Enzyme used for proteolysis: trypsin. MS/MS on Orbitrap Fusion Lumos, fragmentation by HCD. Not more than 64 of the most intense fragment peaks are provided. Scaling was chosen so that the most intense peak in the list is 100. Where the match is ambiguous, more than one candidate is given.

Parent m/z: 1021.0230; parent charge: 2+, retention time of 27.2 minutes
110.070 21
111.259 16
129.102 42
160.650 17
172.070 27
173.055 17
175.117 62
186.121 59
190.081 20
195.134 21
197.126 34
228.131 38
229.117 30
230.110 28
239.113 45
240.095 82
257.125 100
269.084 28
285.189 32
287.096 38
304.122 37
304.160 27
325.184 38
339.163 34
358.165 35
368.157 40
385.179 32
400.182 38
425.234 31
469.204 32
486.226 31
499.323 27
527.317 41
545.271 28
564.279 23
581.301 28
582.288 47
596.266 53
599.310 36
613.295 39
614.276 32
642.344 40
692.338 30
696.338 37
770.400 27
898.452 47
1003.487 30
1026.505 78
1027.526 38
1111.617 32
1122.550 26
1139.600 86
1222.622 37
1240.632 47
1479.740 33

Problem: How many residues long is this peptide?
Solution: It has 18 residues.

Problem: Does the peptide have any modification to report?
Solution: Nope.

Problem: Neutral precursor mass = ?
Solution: Using (m/z − 1.00728) × 2, the mass is 2040.031 Da.

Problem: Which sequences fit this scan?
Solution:
#1 GKVEIDQQQLTQQQLNGN (confident)

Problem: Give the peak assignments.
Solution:
190.081: y2 +GN
304.122: y3 +N
545.271: y5 +QL
186.121: b2 +GK
285.189: b3 +V
527.317: b5 +EI
642.344: b6 +D
770.400: b7 +Q
898.452: b8 +Q
1026.505: b9 +Q
1139.600: b10 +L
1240.632: b11 +T
172.070: y2-H2O
173.055: y2-NH3
287.096: y3-NH3
400.182: y4-NH3
1122.550: b10-NH3
1222.622: b11-H2O
1479.740: b13-NH3
499.323: a5
385.179: int(QQQ)
486.226: int(TQQQ)

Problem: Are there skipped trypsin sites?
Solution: Cleavage was missed after K2, for a total of 1.

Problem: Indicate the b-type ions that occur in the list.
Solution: b2, b3, b5, b6, b7, b8, b9, b10 and b11.

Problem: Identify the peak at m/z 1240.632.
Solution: What appears at m/z 1240.632 is b11, namely the first 11 residues (GKVEIDQQQLT), charge 1+.